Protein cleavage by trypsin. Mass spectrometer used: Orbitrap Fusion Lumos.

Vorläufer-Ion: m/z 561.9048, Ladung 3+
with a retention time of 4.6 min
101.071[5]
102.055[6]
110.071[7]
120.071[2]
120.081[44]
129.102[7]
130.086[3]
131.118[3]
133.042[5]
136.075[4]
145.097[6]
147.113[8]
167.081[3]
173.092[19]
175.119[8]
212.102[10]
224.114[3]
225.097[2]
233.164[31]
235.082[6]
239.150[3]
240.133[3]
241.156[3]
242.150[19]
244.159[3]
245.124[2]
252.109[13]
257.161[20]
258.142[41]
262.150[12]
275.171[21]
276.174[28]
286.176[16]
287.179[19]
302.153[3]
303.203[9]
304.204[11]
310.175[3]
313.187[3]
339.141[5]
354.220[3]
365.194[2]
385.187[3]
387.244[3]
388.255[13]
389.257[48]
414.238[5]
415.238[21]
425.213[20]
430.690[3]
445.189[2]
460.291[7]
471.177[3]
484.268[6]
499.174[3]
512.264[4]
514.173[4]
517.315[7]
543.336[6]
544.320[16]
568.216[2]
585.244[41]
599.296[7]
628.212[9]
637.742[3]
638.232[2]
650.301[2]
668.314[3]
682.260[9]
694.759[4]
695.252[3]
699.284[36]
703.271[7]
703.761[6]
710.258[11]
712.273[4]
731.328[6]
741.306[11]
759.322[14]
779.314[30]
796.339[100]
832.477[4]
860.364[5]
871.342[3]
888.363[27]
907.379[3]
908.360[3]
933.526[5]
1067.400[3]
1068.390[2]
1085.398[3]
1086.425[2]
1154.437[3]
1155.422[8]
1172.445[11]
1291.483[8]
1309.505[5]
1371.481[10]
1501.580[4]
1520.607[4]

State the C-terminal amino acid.
Arginine [R].

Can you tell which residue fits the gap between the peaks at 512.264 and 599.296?
Spacing 87.032 -> serine (S), residue mass 87.032.

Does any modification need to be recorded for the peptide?
Yes; carbamidomethylation on C6 and carbamidomethylation on C10.

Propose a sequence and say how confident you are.
1) FINHSC(+57.02)EPNC(+57.02)YSR: 99%

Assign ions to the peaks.
796.34 (y6) | 120.08 (imm. F) | 585.24 (y4) | 699.28 (y5) | 233.16 (a2) | 779.31 (y6-NH3) | 888.36 (b7) | 425.21 (y3) | 759.32 (b6) | 252.11 (internal NH) | 262.15 (y2) | 741.31 (b6-H2O) | 1172.45 (y9) | 212.10 (internal PN) | 682.26 (y5-NH3) | 175.12 (y1) | 1155.42 (y9-NH3) | 1291.48 (y10-H2O) | 703.27 (b11-NH3++) | 110.07 (imm. H) | 599.30 (b5) | 102.06 (imm. E) | 703.76 (y11-NH3++) | 484.27 (a4) | 731.33 (a6) | 860.36 (a7) | 339.14 (internal NHS) | 133.04 (imm. C(cam)) | 1309.51 (y10) | 136.08 (imm. Y) | 512.26 (b4) | 712.27 (y11++) | 514.17 (internal HSC(+57.02)E) | 908.36 (y7-NH3) | 224.11 (internal NH-CO) | 1154.44 (y9-H2O) | 1067.40 (y8-H2O) | 871.34 (b7-NH3) | 1085.40 (y8) | 499.17 (internal NHSC(+57.02)) | 907.38 (y7-H2O) | 568.22 (y4-NH3) | 245.12 (y2-NH3) | 365.19 (internal INH) | 1068.39 (y8-NH3) | 225.10 (internal HS)

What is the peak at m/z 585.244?
m/z 585.244 is due to y4, that is, the last 4 residues (CYSR), charge 1+.

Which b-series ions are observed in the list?
b4, b5, b6 and b7.

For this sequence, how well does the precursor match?
Using the theoretical m/z of 561.9049, one obtains an error of -0.2 ppm.